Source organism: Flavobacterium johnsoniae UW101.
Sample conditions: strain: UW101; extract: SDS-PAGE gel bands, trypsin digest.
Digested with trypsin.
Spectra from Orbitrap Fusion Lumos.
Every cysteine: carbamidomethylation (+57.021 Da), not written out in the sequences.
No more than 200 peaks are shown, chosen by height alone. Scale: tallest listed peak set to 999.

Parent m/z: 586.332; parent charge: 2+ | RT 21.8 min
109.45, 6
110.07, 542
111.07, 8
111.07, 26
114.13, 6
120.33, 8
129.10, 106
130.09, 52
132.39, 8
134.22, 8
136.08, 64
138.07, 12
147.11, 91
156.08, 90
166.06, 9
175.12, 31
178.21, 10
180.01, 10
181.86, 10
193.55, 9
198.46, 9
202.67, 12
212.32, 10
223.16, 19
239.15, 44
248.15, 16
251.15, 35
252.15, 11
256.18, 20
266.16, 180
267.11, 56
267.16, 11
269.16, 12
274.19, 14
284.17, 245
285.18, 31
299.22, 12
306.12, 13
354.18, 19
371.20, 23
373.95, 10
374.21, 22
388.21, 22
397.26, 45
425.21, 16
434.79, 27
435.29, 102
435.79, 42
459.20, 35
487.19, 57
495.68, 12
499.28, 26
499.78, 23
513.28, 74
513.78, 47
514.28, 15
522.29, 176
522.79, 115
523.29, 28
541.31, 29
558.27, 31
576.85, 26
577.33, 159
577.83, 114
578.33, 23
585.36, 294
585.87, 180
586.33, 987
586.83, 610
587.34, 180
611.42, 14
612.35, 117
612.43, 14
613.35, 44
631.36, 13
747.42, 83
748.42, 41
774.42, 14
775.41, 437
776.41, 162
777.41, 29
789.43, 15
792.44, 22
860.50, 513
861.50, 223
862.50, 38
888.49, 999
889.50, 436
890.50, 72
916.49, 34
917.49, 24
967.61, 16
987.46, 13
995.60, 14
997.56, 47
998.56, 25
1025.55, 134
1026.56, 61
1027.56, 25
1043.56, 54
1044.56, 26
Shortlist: {"VRDAVAYLHK": 0.99}
Modifications: none
Theoretical neutral mass: 1170.6509 Da
Residues whose order the peaks leave open: V1-R2, A4-V5
Identified fragments:
147.11 y(1)
284.17 y(2)
397.26 y(3)
631.36 y(5)
916.49 y(8)
256.18 b(2)
371.20 b(3)
541.31 b(5)
612.35 b(6)
775.41 b(7)
388.21 b(7)²⁺
888.49 b(8)
1025.55 b(9)
513.28 b(9)²⁺
129.10 y(1)-H2O
130.09 y(1)-NH3
266.16 y(2)-H2O
239.15 b(2)-NH3
354.18 b(3)-NH3
425.21 b(4)-NH3
747.42 a(7)
860.50 a(8)
997.56 a(9)
577.33 prec-H2O²⁺
586.33 prec²⁺
223.16 internal LH-CO
251.15 internal LH
110.07 immonium H
136.08 immonium Y
111.07 immonium H M+1
252.15 internal LH M+1
267.16 y(2)-H2O M+1
285.18 y(2) M+1
513.78 b(9)²⁺ M+1
514.28 b(9)²⁺ M+2
577.83 prec-H2O²⁺ M+1
578.33 prec-H2O²⁺ M+2
586.83 prec²⁺ M+1
587.34 prec²⁺ M+2
613.35 b(6) M+1
748.42 a(7) M+1
776.41 b(7) M+1
777.41 b(7) M+2
861.50 a(8) M+1
862.50 a(8) M+2
889.50 b(8) M+1
890.50 b(8) M+2
917.49 y(8) M+1
998.56 a(9) M+1
1026.56 b(9) M+1
1027.56 b(9) M+2